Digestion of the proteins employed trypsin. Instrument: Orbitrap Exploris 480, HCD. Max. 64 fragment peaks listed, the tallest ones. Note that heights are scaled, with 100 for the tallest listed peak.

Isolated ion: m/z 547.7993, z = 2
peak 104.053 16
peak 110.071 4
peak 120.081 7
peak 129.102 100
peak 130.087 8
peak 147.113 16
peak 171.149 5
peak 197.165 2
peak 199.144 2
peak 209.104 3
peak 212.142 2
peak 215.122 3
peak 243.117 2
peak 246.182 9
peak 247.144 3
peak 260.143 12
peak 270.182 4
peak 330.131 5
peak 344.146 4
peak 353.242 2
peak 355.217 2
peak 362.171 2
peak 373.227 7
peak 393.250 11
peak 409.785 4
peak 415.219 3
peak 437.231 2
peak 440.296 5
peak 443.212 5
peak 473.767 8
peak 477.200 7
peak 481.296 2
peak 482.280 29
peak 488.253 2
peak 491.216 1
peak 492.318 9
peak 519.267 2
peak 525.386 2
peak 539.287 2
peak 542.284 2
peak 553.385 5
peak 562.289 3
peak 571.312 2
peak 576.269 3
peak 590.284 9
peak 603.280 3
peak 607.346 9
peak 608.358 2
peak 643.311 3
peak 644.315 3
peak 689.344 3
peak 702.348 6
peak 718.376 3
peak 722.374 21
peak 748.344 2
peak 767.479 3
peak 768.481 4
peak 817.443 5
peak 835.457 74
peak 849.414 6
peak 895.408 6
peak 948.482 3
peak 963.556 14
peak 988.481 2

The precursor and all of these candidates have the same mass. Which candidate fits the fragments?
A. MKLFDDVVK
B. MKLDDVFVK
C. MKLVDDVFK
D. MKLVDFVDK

MKLDDVFVK, choice B. In terms of matched b and y ions, the counts are 10 for A, 16 for B, 10 for C and 8 for D.

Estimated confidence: firm
Peak identities: {"immonium M": 104.053, "immonium F": 120.081, "y1-H2O": 129.102, "y1-NH3": 130.087, "y1": 147.113, "b2-NH3": 243.117, "y2": 246.182, "int. VF": 247.144, "b2": 260.143, "int. DDV": 330.131, "int. LDD": 344.146, "b3-H2O": 355.217, "int. DVF": 362.171, "b3": 373.227, "y3": 393.250, "int. LDDV": 443.212, "y8-NH3^2": 473.767, "int. DDVF": 477.200, "y8^2": 482.280, "b4": 488.253, "y4": 492.318, "precursor-NH3^2": 539.287, "b5": 603.280, "y5": 607.346, "b6": 702.348, "y6": 722.374, "y7-H2O": 817.443, "y7": 835.457, "b7": 849.414, "b8": 948.482, "y8": 963.556}
Further peaks fit a co-eluting peptide: RGLILVDTKYEFGK (3+), giving b4 440.296, b5 553.385, y5 643.311, b7 767.479